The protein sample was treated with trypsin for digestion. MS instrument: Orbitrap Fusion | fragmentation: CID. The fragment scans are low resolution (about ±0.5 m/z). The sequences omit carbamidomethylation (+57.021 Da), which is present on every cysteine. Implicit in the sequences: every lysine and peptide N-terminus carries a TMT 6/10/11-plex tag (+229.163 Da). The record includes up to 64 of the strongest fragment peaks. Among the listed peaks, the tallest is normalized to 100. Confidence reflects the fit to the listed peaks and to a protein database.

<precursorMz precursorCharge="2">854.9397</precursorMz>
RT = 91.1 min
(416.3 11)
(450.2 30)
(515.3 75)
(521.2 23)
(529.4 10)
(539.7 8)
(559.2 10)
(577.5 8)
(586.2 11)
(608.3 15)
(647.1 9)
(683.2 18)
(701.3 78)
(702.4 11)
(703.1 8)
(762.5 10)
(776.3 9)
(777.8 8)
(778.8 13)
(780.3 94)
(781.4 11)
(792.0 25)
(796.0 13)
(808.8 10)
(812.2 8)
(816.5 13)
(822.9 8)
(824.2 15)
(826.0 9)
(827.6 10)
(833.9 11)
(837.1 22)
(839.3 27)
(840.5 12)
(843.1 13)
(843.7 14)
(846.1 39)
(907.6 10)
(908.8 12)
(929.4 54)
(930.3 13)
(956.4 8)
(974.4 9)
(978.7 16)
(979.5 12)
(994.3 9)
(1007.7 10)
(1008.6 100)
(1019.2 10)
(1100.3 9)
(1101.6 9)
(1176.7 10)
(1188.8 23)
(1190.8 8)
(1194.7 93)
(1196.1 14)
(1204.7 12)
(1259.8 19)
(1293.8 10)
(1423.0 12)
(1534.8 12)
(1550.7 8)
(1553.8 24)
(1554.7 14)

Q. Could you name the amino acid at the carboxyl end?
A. Arginine, written R.

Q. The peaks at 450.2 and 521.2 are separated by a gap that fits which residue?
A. Gap: 71.0 | Match: alanine (A) | Residue mass: 71.0

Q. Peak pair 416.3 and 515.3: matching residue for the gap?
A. For a gap of 99.0, the match is valine (V), with residue mass 99.1.

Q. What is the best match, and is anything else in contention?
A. GYASGDLDADVAAVR
Confidence: 0.99
Other possibilities: none

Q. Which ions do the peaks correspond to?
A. y4 416.3; y5 515.3; y7 701.3; y8 816.5; y9 929.4; y11 1101.6; y12 1188.8; y13 1259.8; b2 450.2; b3 521.2; b4 608.3; b6 780.3; b8 1008.6; b10 1194.7; b14 1534.8; precursor-18^2+ 846.1; y7 iso1 702.4; b6 iso1 781.4; y9 iso1 930.3

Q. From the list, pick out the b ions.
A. b2, b3, b4, b6, b8, b10 and b14.

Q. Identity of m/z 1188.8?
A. The ion y12 gives the peak at m/z 1188.8; it corresponds to the last 12 residues (SGDLDADVAAVR), charge 1+.

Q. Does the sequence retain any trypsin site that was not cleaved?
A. None present.

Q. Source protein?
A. Aspartate aminotransferase (PAPYR_930, A0ABQ8UXL7), residues 228 to 242.